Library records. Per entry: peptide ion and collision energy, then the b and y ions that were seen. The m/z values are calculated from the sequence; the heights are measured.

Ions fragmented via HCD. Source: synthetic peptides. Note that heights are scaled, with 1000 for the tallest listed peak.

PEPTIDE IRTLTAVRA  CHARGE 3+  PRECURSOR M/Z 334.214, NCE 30
186.124,90 b3++
246.156,150 y2
270.192,280 b2
345.224,840 y3
371.240,440 b3
416.262,1000 y4
444.275,210 y8++
484.324,410 b4
517.309,490 y5
585.372,80 b5

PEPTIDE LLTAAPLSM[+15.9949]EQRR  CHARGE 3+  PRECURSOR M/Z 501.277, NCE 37
175.119,481 y1
227.175,481 b2
230.143,37 y3++
328.223,74 b3
411.698,37 y6++
459.279,185 y3
468.240,74 y7++
516.766,556 y8++
552.285,296 y9++
587.803,407 y10++
638.327,1000 y11++
694.869,148 y12++

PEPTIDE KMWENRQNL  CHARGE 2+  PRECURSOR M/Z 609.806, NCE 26
260.143,120 b2
446.222,60 b3
480.238,30 y7++
487.237,50 b7++
544.259,210 b8++
545.759,40 y8++
575.265,60 b4
644.347,200 y5
773.390,250 y6
845.409,30 b6
959.469,1000 y7
973.467,20 b7
1090.510,660 y8

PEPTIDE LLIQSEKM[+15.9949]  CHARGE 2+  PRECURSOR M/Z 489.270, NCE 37
166.053,530 y1
227.175,1000 b2
294.148,800 y2
319.644,20 y5++
340.259,40 b3
376.186,30 y6++
423.191,730 y3
468.318,50 b4
510.223,690 y4
555.350,1000 b5
638.281,270 y5
684.393,220 b6
751.365,370 y6
812.488,50 b7
864.450,90 y7

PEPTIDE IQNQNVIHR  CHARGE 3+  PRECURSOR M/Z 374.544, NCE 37
156.593,30 y2++
175.119,1000 y1
213.135,30 y3++
242.150,200 b2
312.178,810 y2
356.193,60 b3
425.262,770 y3
484.251,40 b4
524.330,280 y4
598.294,20 b5
638.373,280 y5
766.432,90 y6
880.475,40 y7